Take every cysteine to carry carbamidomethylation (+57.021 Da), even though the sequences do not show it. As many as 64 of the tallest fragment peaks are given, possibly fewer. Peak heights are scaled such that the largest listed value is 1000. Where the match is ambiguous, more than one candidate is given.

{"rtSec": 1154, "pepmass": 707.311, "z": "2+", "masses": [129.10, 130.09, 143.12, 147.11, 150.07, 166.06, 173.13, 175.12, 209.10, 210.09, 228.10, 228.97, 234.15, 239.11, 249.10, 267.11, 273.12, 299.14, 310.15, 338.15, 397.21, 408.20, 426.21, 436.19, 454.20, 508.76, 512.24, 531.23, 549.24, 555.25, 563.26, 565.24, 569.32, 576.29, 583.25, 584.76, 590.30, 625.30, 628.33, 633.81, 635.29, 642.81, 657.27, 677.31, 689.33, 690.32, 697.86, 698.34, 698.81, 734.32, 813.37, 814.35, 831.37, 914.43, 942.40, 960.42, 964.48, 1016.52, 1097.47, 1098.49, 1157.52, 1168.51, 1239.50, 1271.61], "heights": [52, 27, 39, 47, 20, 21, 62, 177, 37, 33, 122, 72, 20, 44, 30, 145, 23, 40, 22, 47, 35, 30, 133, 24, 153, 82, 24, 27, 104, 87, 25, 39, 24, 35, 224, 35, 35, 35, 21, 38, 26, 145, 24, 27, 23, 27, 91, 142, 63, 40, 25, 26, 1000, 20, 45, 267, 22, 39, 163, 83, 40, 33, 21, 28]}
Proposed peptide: GSTAHEPGNSWDR
Conf.: 0.99
Modified residues: none
Theoretical neutral mass: 1412.6069 Da
Neutral mass: 1412.607 Da
Order not fixed by the main ion series: G1-S2, G8-N9, S10-D12
Peak labels: y1 at 175.12 | y4 at 563.26 | y6 at 734.32 | y7 at 831.37 | y8 at 960.42 | y9 at 1097.47 | y9 2+ at 549.24 | y10 at 1168.51 | y10 2+ at 584.76 | y11 2+ at 635.29 | b5 at 454.20 | b6 at 583.25 | b12 at 1239.50 | y2-NH3 at 273.12 | y7-H2O at 813.37 | y7-NH3 at 814.35 | y8-H2O at 942.40 | b3-H2O at 228.10 | b4-H2O at 299.14 | b5-H2O at 436.19 | b6-H2O at 565.24 | a5 at 426.21 | a6 at 555.25 | internal AH at 209.10 | internal HE-CO at 239.11 | internal HE-H2O at 249.10 | internal HE at 267.11 | internal TAH at 310.15 | internal AHE at 338.15 | internal PGNSWD at 657.27

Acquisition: The sample: organism: Metallosphaera javensis; material: whole cells; treatment: none (host monoculture). The proteins underwent trypsin digestion. Acquisition details: instrument Orbitrap Exploris 480, fragmentation HCD.